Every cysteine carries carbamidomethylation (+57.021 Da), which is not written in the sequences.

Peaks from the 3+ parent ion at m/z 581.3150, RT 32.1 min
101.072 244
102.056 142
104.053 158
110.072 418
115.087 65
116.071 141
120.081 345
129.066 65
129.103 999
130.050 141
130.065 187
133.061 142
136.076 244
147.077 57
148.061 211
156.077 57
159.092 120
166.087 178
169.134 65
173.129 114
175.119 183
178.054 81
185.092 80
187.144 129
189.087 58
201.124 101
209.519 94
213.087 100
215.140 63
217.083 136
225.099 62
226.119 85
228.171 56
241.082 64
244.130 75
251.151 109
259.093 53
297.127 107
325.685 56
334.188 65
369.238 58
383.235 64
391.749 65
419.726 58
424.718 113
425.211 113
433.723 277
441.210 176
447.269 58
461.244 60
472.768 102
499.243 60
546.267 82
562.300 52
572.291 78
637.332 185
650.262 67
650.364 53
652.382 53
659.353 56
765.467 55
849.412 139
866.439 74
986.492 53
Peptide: KIHSVSLQPDPVHLDG
Est. probability: 90%
Chemical formula: C77H124N22O24; Theoretical neutral mass: 1740.9159 Da
Labelled peaks: 110.072 [Imm-H] | 101.072 [Imm-Q] | 637.332 [y6] | 441.210 [y4] | 849.412 [y8] | 425.211 [y8²⁺] | 383.235 [b7²⁺] | 447.269 [b8²⁺] | 765.467 [b7] | 652.382 [b6]

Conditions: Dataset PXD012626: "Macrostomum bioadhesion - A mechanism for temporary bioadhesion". Sample species: Macrostomum lignano. Conditions of this sample: strain: DV1; material: tail tissue; extract: deglycosylated. The protease used was Lys-N. Spectra were recorded on Q Exactive using HCD fragmentation.